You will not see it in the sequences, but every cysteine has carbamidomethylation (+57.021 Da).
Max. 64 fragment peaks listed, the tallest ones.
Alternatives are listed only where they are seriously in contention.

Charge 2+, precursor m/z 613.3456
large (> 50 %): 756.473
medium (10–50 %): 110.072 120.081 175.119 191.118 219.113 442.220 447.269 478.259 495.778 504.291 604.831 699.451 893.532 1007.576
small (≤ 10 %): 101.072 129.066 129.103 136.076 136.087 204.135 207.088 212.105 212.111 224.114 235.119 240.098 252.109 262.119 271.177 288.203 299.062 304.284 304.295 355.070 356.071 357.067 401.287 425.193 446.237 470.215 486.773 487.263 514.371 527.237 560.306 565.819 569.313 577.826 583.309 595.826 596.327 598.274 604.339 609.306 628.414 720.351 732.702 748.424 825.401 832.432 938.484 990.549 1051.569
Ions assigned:
175.12 y1 +R
288.20 y2 +L
401.29 y3 +I
514.37 y4 +L
628.41 y5 +N
699.45 y6 +A
756.47 y7 +G
893.53 y8 +H
447.27 y8++
1007.58 y9 +N
504.29 y9++
577.83 y10++ +F
219.11 b2 +AF
470.22 b4 +NH
527.24 b5 +G
598.27 b6 +A
825.40 b8 +NL
938.48 b9 +I
1051.57 b10 +L
271.18 y2-NH3
990.55 y9-NH3
495.78 y9-NH3++
569.31 y10-NH3++
191.12 a2
442.22 a4
604.34 precursor-H2O++
604.83 precursor-NH3++
101.07 internal-GA-CO
129.07 internal-GA
224.11 internal-NH-CO
252.11 internal-NH
262.12 internal-FN
110.07 imm(H)
120.08 imm(F)
Sequence: AFNHGANLILR
Est. probability: 0.99
Elemental formula: C55H88N18O14
Calculated mass: 1224.6727 Da
Precursor error: +3.2 ppm
Explained intensity: 81%
Bonds covered: 10 of 10
Source protein: Zinc finger protein 251 (ZNF251, Q9BRH9)
Protein positions: 546-556
Species: Homo sapiens
Neutral mass: 1224.677 Da
Residues whose order the peaks leave open: none

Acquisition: Species of origin: Homo sapiens. Sample conditions: strain: U2OS; material: cells; method: Q Exactive HF; fraction: F6. Protease: trypsin. Fragmentation mode: HCD.